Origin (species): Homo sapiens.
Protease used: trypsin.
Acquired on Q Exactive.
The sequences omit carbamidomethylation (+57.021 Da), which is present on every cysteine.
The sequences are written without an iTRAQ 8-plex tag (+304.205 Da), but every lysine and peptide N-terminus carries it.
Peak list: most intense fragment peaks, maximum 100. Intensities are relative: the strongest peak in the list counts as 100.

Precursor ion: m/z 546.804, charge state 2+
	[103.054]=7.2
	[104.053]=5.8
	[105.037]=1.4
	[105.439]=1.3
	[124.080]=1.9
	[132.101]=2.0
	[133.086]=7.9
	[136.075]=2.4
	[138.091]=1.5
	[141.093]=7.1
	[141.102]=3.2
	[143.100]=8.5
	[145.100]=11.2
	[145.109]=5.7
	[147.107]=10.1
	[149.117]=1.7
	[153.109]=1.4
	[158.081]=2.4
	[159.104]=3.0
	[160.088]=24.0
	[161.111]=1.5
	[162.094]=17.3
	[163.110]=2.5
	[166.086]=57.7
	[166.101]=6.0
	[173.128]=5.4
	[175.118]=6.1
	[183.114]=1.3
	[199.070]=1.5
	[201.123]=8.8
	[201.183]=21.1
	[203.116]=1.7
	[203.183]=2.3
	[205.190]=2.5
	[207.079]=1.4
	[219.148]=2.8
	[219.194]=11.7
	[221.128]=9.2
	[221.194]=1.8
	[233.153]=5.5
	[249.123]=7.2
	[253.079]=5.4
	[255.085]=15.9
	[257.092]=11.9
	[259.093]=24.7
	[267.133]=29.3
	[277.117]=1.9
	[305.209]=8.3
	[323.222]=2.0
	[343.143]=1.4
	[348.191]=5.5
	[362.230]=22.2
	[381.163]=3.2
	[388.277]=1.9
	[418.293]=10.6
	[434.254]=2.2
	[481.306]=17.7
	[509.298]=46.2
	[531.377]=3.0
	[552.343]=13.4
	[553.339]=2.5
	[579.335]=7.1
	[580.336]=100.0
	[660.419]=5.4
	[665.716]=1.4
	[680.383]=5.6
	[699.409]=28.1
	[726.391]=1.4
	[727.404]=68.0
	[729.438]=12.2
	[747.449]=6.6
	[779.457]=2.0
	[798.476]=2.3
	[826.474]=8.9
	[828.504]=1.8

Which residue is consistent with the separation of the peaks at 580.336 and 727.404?
The two peaks differ by 147.068; this matches phenylalanine (F), residue mass 147.068.

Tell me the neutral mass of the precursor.
By the relation M = (m/z − 1.00728) × 2, M is 1091.593 Da.

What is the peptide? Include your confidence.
{"GFAFVTF": "secure"}

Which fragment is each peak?
166.086 (y1) | 267.133 (y2) | 362.230 (b1) | 509.298 (b2) | 580.336 (b3) | 727.404 (b4) | 826.474 (b5) | 249.123 (y2-H2O) | 348.191 (y3-H2O) | 481.306 (a2) | 552.343 (a3) | 699.409 (a4) | 798.476 (a5) | 173.128 (internal VT-CO) | 201.123 (internal VT) | 305.209 (intact tag)

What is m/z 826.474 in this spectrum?
m/z 826.474 is labelled b5, which refers to the first 5 residues (GFAFV), charge 1+.

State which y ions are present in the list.
y1 and y2.

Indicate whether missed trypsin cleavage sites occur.
Count: 0.